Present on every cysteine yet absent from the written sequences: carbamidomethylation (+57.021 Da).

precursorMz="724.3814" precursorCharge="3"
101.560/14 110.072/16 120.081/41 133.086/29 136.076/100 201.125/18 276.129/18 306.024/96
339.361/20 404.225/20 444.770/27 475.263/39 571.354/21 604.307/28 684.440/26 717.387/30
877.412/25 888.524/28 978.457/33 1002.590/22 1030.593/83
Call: RISTILFGAAYTCLEAATGR
Posterior probability: 0.99
Close rivals: none close
Molecular formula: C95H155N27O29S | Theoretical neutral mass: 2170.1205 Da | Precursor error: +0.9 ppm | Share of listed intensity explained: 68% | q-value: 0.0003 | Protein's organism: Homo sapiens | Measured neutral mass: 2170.122 Da | Order taken from the database: R1-I5, F7-G8, A17-R20
What each peak is: 404.225 y4+, 475.263 y5+, 604.307 y6+, 717.387 y7+, 877.412 y8+, 978.457 y9+, 571.354 b5+, 684.440 b6+, 888.524 b8+, 444.770 b8++, 1030.593 b10+, 120.081 immonium F, 136.076 immonium Y

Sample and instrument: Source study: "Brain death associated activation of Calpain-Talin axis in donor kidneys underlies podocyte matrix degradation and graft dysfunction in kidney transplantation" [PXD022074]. The sample was obtained from Homo sapiens. Experimental condition: run type: fraction series; material: kidney cortex biopsy, pooled; fraction: gel slice 10. Digestion was done with trypsin. Spectrometer: Q Exactive HF.